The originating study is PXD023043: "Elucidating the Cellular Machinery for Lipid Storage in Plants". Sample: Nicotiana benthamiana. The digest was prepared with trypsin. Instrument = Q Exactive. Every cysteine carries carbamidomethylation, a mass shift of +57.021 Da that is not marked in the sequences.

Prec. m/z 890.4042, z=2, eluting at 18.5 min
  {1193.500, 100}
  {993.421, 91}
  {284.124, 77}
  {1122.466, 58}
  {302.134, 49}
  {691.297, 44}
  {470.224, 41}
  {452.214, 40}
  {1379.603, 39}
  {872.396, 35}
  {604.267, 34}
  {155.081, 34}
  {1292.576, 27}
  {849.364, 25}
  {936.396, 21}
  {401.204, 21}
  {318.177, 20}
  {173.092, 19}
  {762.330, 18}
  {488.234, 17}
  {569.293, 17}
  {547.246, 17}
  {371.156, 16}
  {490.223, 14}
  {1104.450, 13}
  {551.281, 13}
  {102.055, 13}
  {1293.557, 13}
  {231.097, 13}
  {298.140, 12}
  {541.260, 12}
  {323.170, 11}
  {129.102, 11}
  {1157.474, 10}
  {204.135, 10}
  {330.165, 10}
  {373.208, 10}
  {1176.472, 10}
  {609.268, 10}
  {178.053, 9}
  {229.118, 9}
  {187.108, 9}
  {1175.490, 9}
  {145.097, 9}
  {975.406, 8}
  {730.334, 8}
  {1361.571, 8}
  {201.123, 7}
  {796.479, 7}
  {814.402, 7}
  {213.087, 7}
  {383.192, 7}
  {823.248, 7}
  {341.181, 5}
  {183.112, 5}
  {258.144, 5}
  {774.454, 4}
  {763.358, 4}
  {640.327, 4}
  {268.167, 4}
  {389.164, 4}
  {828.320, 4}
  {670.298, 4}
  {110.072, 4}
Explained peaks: y2 +GK (204.135), y3 +N (318.177), y5 +GD (490.223), y6 +G (547.246), y7 +G (604.267), y8 +S (691.297), y9 +A (762.330), y10 +S (849.364), y11 +S (936.396), y12 +G (993.421), y13 +E (1122.466), y14 +A (1193.500), y15 +V (1292.576), y16 +S (1379.603), b2 +AT (173.092), b3 +E (302.134), b4 +V (401.204), b5 +S (488.234), y1-H2O (129.102), y2-NH3 (187.108), y12-H2O (975.406), y13-H2O (1104.450), y14-H2O (1175.490), y14-NH3 (1176.472), b2-H2O (155.081), b3-H2O (284.124), b4-H2O (383.192), b5-H2O (470.224), b6-H2O (569.293), b7-H2O (640.327), a2 (145.097), a4 (373.208), int. EV-CO (201.123), int. TE-H2O (213.087), int. EV (229.118), int. TE (231.097), int. SVA (258.144), int. TEV (330.165), imm(E) (102.055)
Sequence: ATEVSVAEGSSASGGGDNGK (prob. 0.99)
Chemical formula: C69H114N22O33
Mass error: +1.1 ppm
Precursor neutral mass: 1778.794 Da
Stretches of unproven order: A1-T2, G16-D17, G19-K20